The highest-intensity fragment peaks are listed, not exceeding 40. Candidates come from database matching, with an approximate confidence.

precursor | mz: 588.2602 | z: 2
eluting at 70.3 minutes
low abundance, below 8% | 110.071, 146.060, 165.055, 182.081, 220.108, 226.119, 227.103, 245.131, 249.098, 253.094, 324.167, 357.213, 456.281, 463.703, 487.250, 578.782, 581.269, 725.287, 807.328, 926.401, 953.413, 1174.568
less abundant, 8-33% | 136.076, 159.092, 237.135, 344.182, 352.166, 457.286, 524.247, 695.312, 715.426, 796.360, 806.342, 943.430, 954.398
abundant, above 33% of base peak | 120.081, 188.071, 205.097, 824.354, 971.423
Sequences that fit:
1. VHSAEGNEFW (very high)
Mods: none; Precursor mass error: +1.3 ppm; Intensity explained: 63%; Cleavages seen: 7 of 9; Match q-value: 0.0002; Source protein: Calpain-1 catalytic subunit (CAPN1, P07384); Residues: 178-187; Organism: Homo sapiens; Stretches of unproven order: V1-H2, A4-E5
Identified fragments: y1 at 205.097, y2 at 352.166, b2 at 237.135, b3 at 324.167, b5 at 524.247, b6 at 581.269, b7 at 695.312, b8 at 824.354, b9 at 971.423, b8-H2O at 806.342, b8-NH3 at 807.328, b9-H2O at 953.413, b9-NH3 at 954.398, a8 at 796.360, a9 at 943.430, imm(H) at 110.071, imm(F) at 120.081, imm(W) at 159.092

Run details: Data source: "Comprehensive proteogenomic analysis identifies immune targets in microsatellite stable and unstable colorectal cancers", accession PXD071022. The material is from Homo sapiens. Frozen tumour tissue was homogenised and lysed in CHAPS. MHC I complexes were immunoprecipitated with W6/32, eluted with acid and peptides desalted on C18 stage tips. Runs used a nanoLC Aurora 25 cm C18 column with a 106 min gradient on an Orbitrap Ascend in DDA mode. Sample conditions: material: primary tumor tissue (colon); clinical group: colorectal adenocarcinoma; extract: HLA class I peptides (W6/32 immunoprecipitation). No enzymatic digestion preceded the measurement of these peptides. MS instrument: Orbitrap Ascend.